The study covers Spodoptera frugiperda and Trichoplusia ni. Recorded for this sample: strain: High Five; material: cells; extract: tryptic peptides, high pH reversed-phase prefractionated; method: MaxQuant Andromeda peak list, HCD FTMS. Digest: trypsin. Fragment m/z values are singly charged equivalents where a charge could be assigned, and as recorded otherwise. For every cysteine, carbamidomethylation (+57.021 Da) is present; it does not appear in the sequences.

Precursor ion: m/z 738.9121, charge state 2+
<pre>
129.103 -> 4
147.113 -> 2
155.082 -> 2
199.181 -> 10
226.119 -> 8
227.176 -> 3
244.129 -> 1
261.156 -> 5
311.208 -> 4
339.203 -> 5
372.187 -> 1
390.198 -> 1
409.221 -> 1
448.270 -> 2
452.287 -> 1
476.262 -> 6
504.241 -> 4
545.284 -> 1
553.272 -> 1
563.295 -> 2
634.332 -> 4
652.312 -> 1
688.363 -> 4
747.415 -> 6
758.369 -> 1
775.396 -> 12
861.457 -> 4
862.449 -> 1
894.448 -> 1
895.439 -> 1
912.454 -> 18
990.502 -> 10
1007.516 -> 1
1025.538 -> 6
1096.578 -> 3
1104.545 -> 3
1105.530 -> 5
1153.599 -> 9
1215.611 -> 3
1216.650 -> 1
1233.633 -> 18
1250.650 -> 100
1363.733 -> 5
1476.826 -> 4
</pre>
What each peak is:
* 129.103 = y1-H2O
* 147.113 = y1
* 155.082 = internal-PG
* 199.181 = a2
* 226.119 = internal-PGA
* 227.176 = b2
* 244.129 = y2-NH3
* 261.156 = y2
* 339.203 = internal-LPGA
* 372.187 = y3-H2O
* 390.198 = y3
* 409.221 = internal-ALHS
* 452.287 = b5
* 476.262 = internal-PGALH
* 504.241 = y4
* 563.295 = internal-PGALHS
* 688.363 = y6
* 758.369 = y7-NH3
* 775.396 = y7
* 894.448 = y8-H2O
* 912.454 = y8
* 1025.538 = y9
* 1096.578 = y10
* 1153.599 = y11
* 1233.633 = y12-NH3
* 1250.650 = y12
* 1363.733 = y13
* 1476.826 = precursor
Peptide: LLPGALHSAINENK
Assignment confidence: confident
Formula: C65H109N19O20
Theoretical neutral mass: 1475.8096 Da
Precursor error: +0.0 ppm
Backbone bonds with an ion: 12 of 13
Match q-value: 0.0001
Protein: Bifunctional lysine-specific demethylase and histidyl-hydroxylase (LOC113505739, A0A7E5WU31)
Species: Trichoplusia ni
Measured neutral mass: 1475.810 Da
Order taken from the database: A9-I10